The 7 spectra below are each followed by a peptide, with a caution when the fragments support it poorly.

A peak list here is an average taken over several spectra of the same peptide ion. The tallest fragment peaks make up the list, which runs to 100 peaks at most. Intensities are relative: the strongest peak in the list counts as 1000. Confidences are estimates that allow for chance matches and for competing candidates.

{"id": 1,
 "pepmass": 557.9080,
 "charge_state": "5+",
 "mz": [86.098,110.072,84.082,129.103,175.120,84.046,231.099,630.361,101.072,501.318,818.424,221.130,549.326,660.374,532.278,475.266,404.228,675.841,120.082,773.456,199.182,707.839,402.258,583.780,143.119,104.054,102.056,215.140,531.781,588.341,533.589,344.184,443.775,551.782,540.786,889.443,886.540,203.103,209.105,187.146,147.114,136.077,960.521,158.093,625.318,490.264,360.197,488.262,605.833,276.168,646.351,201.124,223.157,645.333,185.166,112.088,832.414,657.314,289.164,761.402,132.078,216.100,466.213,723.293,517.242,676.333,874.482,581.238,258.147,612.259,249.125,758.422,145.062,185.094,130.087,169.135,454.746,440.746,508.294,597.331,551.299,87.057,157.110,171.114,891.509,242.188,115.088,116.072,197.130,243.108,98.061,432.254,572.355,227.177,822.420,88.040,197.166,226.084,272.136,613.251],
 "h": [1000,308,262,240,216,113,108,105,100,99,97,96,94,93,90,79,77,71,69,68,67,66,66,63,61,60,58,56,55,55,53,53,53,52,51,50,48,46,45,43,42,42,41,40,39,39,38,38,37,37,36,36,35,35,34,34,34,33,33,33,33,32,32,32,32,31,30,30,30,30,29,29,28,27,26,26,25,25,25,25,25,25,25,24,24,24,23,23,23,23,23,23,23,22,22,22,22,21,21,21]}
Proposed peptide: KGLHAYTHATLVSPVHLKEDLAQTR, probability 99%
Modifications: none
Annotated peaks:
m/z 84.046: imm E-H2O
m/z 84.082: imm K-NH3
m/z 86.098: imm L/I
m/z 88.040: imm D
m/z 101.072: imm Q
m/z 102.056: imm E
m/z 110.072: imm H
m/z 112.088: imm R-NH3
m/z 136.077: imm Y
m/z 157.110: y1-H2O
m/z 158.093: y1-NH3
m/z 175.120: y1
m/z 276.168: y2
m/z 404.228: y3
m/z 454.746: b8²⁺
m/z 475.266: y4
m/z 490.264: b9²⁺
m/z 508.294: int(HLKE)
m/z 531.781: b10-H2O²⁺
m/z 532.278: b10-NH3²⁺
m/z 540.786: b10²⁺
m/z 588.341: y5
m/z 597.331: b11²⁺
m/z 605.833: y10²⁺
m/z 832.414: y7
m/z 960.521: y8

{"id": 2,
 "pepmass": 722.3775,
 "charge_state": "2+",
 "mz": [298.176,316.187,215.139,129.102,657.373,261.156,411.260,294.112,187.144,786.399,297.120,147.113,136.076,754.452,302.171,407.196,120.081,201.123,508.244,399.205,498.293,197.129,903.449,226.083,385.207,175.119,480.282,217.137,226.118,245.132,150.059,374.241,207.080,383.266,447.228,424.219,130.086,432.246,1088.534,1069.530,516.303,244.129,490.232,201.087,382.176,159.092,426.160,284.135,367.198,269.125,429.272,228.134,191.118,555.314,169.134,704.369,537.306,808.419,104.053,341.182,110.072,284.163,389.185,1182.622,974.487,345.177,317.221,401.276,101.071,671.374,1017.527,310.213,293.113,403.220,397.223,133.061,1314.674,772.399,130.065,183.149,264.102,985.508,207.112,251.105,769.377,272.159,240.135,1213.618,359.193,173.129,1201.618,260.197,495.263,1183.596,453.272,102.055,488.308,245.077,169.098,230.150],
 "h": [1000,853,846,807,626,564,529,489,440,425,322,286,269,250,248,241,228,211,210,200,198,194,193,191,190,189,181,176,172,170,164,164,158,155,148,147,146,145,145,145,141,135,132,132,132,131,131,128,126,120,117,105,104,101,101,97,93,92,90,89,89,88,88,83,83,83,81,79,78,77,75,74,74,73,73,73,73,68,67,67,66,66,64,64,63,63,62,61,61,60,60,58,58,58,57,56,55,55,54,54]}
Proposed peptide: KTDLN(+0.98)VDPWINK, probability 90%
Modifications: deamidation on N5
Annotated peaks:
m/z 129.102: y1-H2O
m/z 130.086: y1-NH3
m/z 147.113: y1
m/z 159.092: imm W
m/z 230.150: b2
m/z 244.129: y2-NH3
m/z 261.156: y2
m/z 345.177: b3
m/z 374.241: y3
m/z 657.373: y5
m/z 769.377: b7-H2O
m/z 772.399: y6
m/z 1183.596: b10

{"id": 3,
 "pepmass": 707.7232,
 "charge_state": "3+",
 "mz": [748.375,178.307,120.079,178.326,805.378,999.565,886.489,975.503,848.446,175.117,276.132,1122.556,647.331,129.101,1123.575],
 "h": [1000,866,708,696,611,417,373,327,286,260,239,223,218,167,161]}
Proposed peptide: KVTVSNLSGIFQVTEETIR, probability 90%
Modifications: none
Annotated peaks:
m/z 120.079: imm F
m/z 175.117: y1
m/z 276.132: int(FQ)
m/z 647.331: y5
m/z 748.375: y6
m/z 886.489: b9
m/z 975.503: y8
m/z 999.565: b10
m/z 1122.556: y9
m/z 1123.575: y9 M+1

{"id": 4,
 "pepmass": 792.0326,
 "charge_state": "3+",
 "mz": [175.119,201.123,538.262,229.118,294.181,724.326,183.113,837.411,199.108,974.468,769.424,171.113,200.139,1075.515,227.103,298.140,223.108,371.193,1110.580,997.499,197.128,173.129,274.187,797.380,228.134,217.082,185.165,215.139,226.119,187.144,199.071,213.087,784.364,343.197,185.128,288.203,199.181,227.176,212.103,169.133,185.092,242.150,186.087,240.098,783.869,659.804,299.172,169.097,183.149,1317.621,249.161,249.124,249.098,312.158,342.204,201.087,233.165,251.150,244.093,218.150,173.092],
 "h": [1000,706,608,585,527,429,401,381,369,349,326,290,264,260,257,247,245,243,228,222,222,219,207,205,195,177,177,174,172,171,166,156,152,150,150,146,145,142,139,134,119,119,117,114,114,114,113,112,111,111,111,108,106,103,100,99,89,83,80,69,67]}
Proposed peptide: LDLSYSETFN(+0.98)QTHLADAYER, probability 99%
Modifications: deamidation on N10
Annotated peaks:
m/z 175.119: y1
m/z 201.123: a2
m/z 229.118: b2
m/z 342.204: b3
m/z 371.193: int(LADA)
m/z 538.262: y4
m/z 659.804: y11²⁺
m/z 724.326: y6
m/z 783.869: y13²⁺
m/z 784.364: y13²⁺ M+1
m/z 837.411: y7
m/z 974.468: y8
m/z 1075.515: y9

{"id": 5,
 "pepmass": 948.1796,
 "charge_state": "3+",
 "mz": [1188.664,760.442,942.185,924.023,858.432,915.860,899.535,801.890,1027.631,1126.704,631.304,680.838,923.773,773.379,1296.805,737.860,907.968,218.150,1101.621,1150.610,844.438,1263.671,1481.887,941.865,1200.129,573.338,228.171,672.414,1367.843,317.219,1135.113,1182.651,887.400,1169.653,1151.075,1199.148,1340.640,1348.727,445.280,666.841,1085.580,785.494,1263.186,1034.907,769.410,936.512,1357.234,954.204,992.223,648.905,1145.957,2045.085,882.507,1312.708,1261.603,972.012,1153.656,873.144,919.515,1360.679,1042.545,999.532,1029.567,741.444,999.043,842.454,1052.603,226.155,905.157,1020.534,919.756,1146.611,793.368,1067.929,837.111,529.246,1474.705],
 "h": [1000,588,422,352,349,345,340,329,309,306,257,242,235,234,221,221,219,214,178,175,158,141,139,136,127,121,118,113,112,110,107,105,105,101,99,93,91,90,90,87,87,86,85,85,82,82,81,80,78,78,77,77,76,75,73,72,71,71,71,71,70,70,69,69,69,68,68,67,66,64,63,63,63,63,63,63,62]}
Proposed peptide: KPGMDRSDLFNVNAGIVKN(+0.98)LVQQVAK, probability 80% or KPGMDRSDLFNVN(+0.98)AGIVKNLVQQVAK, probability 15%
The site of the modification is ambiguous.
Annotated peaks (first sequence):
m/z 218.150: y2
m/z 226.155: b2
m/z 317.219: y3
m/z 445.280: y4
m/z 529.246: b5
m/z 573.338: y5
m/z 631.304: b11²⁺
m/z 680.838: b12²⁺
m/z 737.860: b13²⁺
m/z 773.379: b14²⁺
m/z 785.494: y7
m/z 801.890: b15²⁺
m/z 858.432: b16²⁺
m/z 873.144: y24³⁺
m/z 887.400: b8
m/z 907.968: b17²⁺
m/z 942.185: precursor-H2O³⁺
m/z 972.012: b18²⁺
m/z 1261.603: b11
m/z 1263.671: b23²⁺
m/z 1348.727: b25²⁺
m/z 1360.679: b12
m/z 1474.705: b13

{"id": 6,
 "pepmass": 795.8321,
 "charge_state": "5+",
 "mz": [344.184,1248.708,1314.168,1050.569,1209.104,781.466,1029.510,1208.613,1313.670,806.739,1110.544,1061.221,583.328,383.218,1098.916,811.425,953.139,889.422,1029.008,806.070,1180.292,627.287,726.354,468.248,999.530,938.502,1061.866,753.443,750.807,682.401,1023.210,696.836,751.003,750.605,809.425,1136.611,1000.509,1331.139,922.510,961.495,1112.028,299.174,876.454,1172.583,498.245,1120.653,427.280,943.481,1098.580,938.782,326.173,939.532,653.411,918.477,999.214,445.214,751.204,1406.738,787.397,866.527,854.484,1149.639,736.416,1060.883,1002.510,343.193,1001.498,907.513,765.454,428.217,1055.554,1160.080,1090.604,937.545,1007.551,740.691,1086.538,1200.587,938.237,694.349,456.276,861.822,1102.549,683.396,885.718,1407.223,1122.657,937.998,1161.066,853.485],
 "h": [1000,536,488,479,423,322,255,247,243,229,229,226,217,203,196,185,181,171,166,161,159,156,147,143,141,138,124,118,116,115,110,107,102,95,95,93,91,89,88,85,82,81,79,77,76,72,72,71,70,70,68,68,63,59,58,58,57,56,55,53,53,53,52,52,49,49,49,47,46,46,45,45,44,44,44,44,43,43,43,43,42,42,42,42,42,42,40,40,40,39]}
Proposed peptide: LIPLMILN(+0.98)ALAGKPLPVYGNGQQIRDWLYVEDHAR, probability 80% or LIPLMILNALAGKPLPVYGN(+0.98)GQQIRDWLYVEDHAR, probability 15%
The site of the modification is ambiguous.
Annotated peaks (first sequence):
m/z 383.218: y3
m/z 445.214: y7²⁺
m/z 498.245: y4
m/z 627.287: y5
m/z 726.354: y6
m/z 740.691: y18³⁺
m/z 750.605: y33⁵⁺
m/z 750.807: y33⁵⁺ M+1
m/z 751.003: y33⁵⁺ M+2
m/z 751.204: y33⁵⁺ M+3
m/z 806.070: y20³⁺
m/z 889.422: y7
m/z 943.481: y15²⁺
m/z 961.495: y25³⁺
m/z 1000.509: y16²⁺
m/z 1002.510: y8
m/z 1029.008: y17²⁺
m/z 1029.510: y17²⁺ M+1
m/z 1061.221: y28³⁺
m/z 1098.916: y29³⁺
m/z 1110.544: y18²⁺
m/z 1136.611: y30³⁺
m/z 1160.080: y19²⁺
m/z 1180.292: y31³⁺
m/z 1208.613: y20²⁺
m/z 1209.104: y20²⁺ M+1
m/z 1313.670: y22²⁺
m/z 1314.168: y22²⁺ M+1

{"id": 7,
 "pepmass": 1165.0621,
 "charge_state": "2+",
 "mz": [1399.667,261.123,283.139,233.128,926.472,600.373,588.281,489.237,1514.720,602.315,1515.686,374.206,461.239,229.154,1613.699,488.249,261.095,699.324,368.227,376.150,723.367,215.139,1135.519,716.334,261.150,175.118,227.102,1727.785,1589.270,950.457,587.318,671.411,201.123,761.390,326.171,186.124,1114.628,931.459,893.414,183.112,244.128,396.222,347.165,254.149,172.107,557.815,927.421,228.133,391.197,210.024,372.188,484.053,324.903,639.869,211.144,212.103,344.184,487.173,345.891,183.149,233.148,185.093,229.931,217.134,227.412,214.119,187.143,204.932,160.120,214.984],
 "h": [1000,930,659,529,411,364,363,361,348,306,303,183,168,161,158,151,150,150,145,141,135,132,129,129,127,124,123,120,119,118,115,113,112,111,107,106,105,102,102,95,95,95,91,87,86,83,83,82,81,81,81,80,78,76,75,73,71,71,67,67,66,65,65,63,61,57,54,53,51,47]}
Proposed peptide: LDPYINVDPGTMSPIQHGEVF, probability 90%
Modifications: none
Annotated peaks:
m/z 201.123: a2
m/z 326.171: b3
m/z 374.206: int(PYI)
m/z 376.150: int(DPY)
m/z 391.197: int(YIN)
m/z 461.239: a4
m/z 488.249: int(PYIN)
m/z 489.237: b4
m/z 587.318: int(PYINV)
m/z 588.281: y5
m/z 602.315: b5
m/z 699.324: b6-NH3
m/z 716.334: b6
m/z 926.472: y8
m/z 931.459: b17-NH3²⁺
m/z 1399.667: y13
m/z 1514.720: y14
m/z 1613.699: y15
m/z 1727.785: y16

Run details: The sample analysed here came from Escherichia coli. Fragmentation technique: HCD.